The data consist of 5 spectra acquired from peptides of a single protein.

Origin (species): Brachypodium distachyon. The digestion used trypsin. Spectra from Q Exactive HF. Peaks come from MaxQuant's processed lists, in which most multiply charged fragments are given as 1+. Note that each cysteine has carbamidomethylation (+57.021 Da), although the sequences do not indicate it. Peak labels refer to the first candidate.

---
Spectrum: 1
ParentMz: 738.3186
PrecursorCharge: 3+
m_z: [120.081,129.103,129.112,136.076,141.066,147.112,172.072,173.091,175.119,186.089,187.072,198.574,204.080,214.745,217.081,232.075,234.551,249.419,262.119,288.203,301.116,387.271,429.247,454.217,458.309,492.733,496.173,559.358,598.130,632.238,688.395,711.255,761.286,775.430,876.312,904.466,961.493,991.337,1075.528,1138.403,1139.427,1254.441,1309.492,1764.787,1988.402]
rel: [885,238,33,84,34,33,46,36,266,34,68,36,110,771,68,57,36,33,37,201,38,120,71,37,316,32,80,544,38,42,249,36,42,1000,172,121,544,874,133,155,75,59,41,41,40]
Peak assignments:
  175.119 y1+ +R
  288.203 y2+ +L
  387.271 y3+ +V
  458.309 y4+ +A
  559.358 y5+ +T
  688.395 y6+ +E
  775.430 y7+ +S
  904.466 y8+ +E
  961.493 y9+ +G
  1075.528 y10+ +N
  232.075 b2+ +CA
  632.238 b5+ +ERD
  761.286 b6+ +E
  876.312 b7+ +D
  991.337 b8+ +D
  496.173 b8++
  1138.403 b9+ +F
  1309.492 b11+ +NG
  711.255 b12-NH3++
  204.080 a2+
  172.072 int NG
  173.091 int TA
  187.072 int GE
  217.081 int ES
  262.119 int FN
  120.081 imm(F)
  129.112 imm(R)
Sequences that fit:
1. CAERDEDDFNGESETAVLR [almost certain]

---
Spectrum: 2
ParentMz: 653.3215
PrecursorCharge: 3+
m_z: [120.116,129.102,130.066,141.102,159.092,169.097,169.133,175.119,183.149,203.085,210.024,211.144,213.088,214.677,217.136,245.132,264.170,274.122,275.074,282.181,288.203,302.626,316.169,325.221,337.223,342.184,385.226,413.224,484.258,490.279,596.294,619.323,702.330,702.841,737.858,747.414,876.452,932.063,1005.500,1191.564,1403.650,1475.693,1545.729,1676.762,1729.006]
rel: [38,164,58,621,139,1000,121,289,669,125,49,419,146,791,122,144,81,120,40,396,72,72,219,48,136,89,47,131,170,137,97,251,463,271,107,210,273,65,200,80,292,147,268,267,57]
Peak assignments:
  175.119 y1+ +R
  288.203 y2+ +L
  490.279 y4+ +MA
  619.323 y5+ +E
  747.414 y6+ +K
  876.452 y7+ +E
  1005.500 y8+ +E
  1191.564 y9+ +W
  596.294 y9++
  1403.650 y11+ +PD
  702.330 y11++
  737.858 y12++ +A
  1545.729 y13+ +A
  1676.762 y14+ +M
  169.097 b2+ +AP
  282.181 b3+ +L
  413.224 b4+ +M
  484.258 b5+ +A
  264.170 b3-H2O+
  141.102 a2+
  385.226 a4+
  183.149 int PL-CO
  203.085 int MA
  211.144 int PL
  213.088 int PD
  217.136 int LM-CO
  245.132 int LM
  274.122 int MAA
  316.169 int LMA
  342.184 int PLM
  159.092 imm(W)
Sequences that fit:
1. APLMAAPDWEEKEMALR [almost certain]

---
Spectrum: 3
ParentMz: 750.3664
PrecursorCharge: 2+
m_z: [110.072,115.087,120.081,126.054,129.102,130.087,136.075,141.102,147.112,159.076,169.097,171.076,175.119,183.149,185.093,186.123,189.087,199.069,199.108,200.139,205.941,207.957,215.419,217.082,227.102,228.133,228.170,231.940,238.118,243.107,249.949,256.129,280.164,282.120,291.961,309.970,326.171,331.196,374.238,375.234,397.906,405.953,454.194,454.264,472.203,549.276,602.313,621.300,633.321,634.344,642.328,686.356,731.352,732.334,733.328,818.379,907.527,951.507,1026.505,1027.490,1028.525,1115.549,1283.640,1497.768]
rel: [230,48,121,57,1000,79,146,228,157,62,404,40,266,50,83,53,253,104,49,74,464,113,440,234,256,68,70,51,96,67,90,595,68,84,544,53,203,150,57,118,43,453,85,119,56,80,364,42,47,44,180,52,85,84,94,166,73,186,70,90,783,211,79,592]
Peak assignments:
  147.112 y1+ +K
  331.196 y3+ +PS
  602.313 y6+ +PSS
  731.352 y7+ +E
  818.379 y8+ +S
  1028.525 y10+ +PI
  1115.549 y11+ +S
  1283.640 y13+ +PA
  642.328 y13++
  217.082 b2+ +SE
  472.203 b5+ +PAS
  129.102 y1-H2O+
  130.087 y1-NH3+
  549.276 y11-H2O++
  633.321 y13-H2O++
  199.069 b2-H2O+
  454.194 b5-H2O+
  189.087 a2+
  238.118 int PAS-H2O
  256.129 int PAS
Sequences that fit:
1. SEPASPISEPSSPSK [almost certain]

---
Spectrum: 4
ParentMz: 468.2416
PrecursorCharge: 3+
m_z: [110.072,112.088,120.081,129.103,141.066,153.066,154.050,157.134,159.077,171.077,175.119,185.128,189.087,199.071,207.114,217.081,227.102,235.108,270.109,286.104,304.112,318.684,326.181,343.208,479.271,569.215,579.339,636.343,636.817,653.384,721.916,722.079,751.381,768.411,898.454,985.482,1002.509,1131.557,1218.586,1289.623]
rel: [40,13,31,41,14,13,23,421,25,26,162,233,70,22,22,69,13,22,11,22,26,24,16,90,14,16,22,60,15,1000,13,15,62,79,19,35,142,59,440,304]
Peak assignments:
  175.119 y1+ +R
  343.208 y3+ +PA
  653.384 y6+ +GPR
  768.411 y7+ +D
  1002.509 y9+ +SF
  1131.557 y10+ +E
  1218.586 y11+ +S
  1289.623 y12+ +A
  185.128 b2+ +IA
  326.181 y3-NH3+
  579.339 y5-NH3+
  318.684 y6-NH3++
  751.381 y7-NH3+
  898.454 y8-NH3+
  985.482 y9-NH3+
  157.134 a2+
  141.066 int AS-H2O
  159.077 int AS
  189.087 int SE-CO
  199.071 int SE-H2O
  207.114 int SF-CO
  217.081 int SE
  235.108 int SF
  270.109 int DGP
  286.104 int SES-H2O
  304.112 int SES
  112.088 imm(R-NH3)
  120.081 imm(F)
Sequences that fit:
1. IASESFDGPRPAR [almost certain]

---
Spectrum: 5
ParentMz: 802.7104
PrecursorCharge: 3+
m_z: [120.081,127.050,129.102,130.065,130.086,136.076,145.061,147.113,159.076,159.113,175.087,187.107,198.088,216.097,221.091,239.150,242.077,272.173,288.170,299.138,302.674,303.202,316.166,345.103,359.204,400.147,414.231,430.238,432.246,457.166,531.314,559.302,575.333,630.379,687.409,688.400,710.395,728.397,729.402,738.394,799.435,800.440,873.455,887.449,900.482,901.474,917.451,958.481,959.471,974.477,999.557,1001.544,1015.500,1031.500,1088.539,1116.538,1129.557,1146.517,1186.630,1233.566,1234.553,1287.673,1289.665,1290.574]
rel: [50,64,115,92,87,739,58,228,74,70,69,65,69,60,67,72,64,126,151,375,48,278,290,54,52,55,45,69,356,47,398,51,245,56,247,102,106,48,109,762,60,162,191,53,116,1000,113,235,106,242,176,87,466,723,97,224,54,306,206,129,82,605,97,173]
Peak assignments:
  147.113 y1+ +K
  303.202 y3+ +GV
  432.246 y4+ +E
  531.314 y5+ +V
  630.379 y6+ +V
  687.409 y7+ +G
  917.451 y9+ +DD
  974.477 y10+ +G
  1031.500 y11+ +G
  1146.517 y12+ +D
  1233.566 y13+ +S
  1290.574 y14+ +G
  575.333 b5+
  288.170 b5++
  738.394 b6+ +Y
  901.474 b7+ +Y
  958.481 b8+ +G
  1015.500 b9+ +G
  1116.538 b10+ +T
  129.102 y1-H2O+
  130.086 y1-NH3+
  414.231 y4-H2O+
  239.150 b2-NH3+
  120.081 b2-NH3++
  710.395 a6+
  127.050 int GS-H2O
  145.061 int GS
  159.076 int GT
  198.088 int GGT-H2O
  216.097 int GGT
  221.091 int YG
  345.103 int DGGD
  136.076 imm(Y)
Sequences that fit:
1. VRFTAYYGGTGSDGGDDGVVEGVK [almost certain]

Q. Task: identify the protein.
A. Uncharacterized protein (LOC100827723, I1IQE0).

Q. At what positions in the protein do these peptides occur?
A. IASESFDGPRPAR (71-83), SEPASPISEPSSPSK (84-98), VRFTAYYGGTGSDGGDDGVVEGVK (99-122), CAERDEDDFNGESETAVLR (124-142), APLMAAPDWEEKEMALR (155-171).

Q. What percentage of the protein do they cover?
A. In residues: 88 of 221, or 40%.